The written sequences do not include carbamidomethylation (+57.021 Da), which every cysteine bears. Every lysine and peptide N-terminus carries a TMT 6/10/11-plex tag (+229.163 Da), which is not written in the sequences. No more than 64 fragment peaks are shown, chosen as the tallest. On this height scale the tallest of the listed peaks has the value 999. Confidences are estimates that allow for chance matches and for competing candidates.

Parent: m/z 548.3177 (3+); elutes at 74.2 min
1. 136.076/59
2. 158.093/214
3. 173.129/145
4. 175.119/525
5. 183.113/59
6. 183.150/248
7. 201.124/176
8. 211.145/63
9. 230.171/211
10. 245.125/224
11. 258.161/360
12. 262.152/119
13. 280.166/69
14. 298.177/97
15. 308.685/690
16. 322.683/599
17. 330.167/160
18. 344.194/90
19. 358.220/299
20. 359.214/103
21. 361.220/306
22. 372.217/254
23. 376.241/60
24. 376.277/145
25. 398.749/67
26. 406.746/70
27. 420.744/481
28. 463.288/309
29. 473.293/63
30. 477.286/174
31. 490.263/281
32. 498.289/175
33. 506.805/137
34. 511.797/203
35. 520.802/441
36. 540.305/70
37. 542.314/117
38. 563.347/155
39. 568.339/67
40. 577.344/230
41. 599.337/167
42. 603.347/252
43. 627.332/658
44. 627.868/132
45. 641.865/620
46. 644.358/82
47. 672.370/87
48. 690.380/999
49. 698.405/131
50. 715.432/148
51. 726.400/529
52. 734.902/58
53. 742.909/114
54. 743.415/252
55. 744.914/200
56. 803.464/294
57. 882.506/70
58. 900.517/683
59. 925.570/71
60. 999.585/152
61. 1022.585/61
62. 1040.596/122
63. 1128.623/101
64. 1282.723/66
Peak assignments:
y1 +R 175.119
y2 +S 262.152
y3 +V 361.220
y4 +E 490.263
y5 +L 603.347
y6 +S 690.380
y7 +I 803.464
y8 +P 900.517
y9 +V 999.585
y10 +E 1128.623
b1 +E 359.214
b2^2 +R 258.161
b3 +E 644.358
b3^2 322.683
b4^2 +V 372.217
b5^2 +P 420.744
b6^2 +I 477.286
b7 +S 1040.596
b7^2 520.802
b8^2 +L 577.344
b9 +E 1282.723
b9^2 641.865
y1-NH3 158.093
y2-NH3 245.125
y3-NH3 344.194
y6-H2O 672.370
y8-H2O 882.506
b2-NH3 498.289
b3-NH3 627.332
b4-NH3 726.400
b7-H2O 1022.585
b7-H2O^2 511.797
b8-H2O^2 568.339
p-H2O^3 542.314
int(IS-CO) 173.129
int(IS-H2O) 183.113
int(PI-CO) 183.150
int(IS) 201.124
int(PI) 211.145
int(PIS-H2O) 280.166
int(PIS) 298.177
int(SLE) 330.167
int(PISLE) 540.305
tag ion 230.171
Top candidate: EREVPISLEVSR (0.99)
Explained intensity: 77%
Bonds covered: 11 of 11
Protein match: Synemin (Synm, Q70IV5)
Protein positions: 575-586
Stretches of unproven order: none

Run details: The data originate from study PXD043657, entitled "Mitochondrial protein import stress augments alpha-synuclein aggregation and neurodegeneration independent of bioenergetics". Biological source: Mus musculus. Conditions of this sample: material: spinal cord, Triton X-100 insoluble fraction; extract: 0.5% Triton X-100 insoluble fraction. The enzyme used for digestion was trypsin. Measured on Orbitrap Fusion Lumos.